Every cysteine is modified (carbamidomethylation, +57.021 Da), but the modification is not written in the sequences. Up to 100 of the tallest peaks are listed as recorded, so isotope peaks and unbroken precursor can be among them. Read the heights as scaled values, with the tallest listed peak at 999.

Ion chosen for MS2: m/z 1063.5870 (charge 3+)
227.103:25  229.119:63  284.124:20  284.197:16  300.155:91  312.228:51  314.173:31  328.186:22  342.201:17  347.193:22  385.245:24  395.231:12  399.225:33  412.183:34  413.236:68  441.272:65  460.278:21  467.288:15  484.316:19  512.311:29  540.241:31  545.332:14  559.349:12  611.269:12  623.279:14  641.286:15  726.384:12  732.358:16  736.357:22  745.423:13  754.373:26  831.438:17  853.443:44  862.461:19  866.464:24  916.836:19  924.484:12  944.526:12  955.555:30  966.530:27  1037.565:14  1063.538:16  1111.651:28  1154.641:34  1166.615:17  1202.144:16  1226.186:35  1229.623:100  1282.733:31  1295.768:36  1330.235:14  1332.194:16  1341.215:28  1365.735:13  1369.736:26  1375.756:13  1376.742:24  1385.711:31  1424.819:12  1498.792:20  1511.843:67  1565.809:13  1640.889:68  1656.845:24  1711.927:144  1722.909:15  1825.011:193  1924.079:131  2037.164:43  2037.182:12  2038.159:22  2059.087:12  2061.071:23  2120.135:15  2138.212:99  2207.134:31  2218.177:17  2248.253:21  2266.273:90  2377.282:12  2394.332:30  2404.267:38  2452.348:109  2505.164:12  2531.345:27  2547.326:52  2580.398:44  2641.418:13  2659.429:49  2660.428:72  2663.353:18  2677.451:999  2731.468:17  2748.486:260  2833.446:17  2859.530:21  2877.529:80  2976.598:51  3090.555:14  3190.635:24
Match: LVVEAPEGQQTLVLAESEAIRPLGEVLAEK [confident]
Mods: none
Formula: C141H238N36O47
Precursor error: +1.6 ppm
Intensity explained: 71%
Cleavages seen: 22 of 29
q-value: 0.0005
Source protein: Tyrosine--tRNA ligase (tyrS, A0ABY3Z915)
Position in protein: 416-445
Matched peaks:
y25 2677.451
y26 2748.486
y17 1825.011
y16 1711.927
y18 1924.079
y20 2138.212
VEA internal 300.155
y21 2266.273
y27 2877.529
y25-H2O M+1 2660.428
y15 1640.889
y14 1511.843
b4 441.272
VE internal 229.119
b3 312.228
y28 2976.598
y25-H2O 2659.429
y24 2580.398
y19 2037.164
y12 1295.768
y23^2+ 1226.186
PEGQ internal 412.183
VVEA internal 399.225
PEGQQ internal 540.241
LAE internal 314.173
y9 955.555
y22 2394.332
b5 512.311
y10 1111.651
PE internal 227.103
b20-NH3 2061.071
y3 347.193
y19 M+1 2038.159
VVE internal 328.186
y21-H2O 2248.253
y27-H2O 2859.530
y4 460.278
PEG internal 284.124
a5 484.316
EVL internal 342.201
VLA internal 284.197
PEGQQT internal 641.286
y26-H2O^2+ 1365.735
y5 559.349
y13 1424.819

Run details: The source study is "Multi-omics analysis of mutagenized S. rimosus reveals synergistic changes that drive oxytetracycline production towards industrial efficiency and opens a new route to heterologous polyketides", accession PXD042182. Organism(s): Streptomyces rimosus subsp. rimosus. The digestion used trypsin. The mass spectrometer was Q Exactive HF. Peaks come from MaxQuant's processed lists, in which most multiply charged fragments are given as 1+.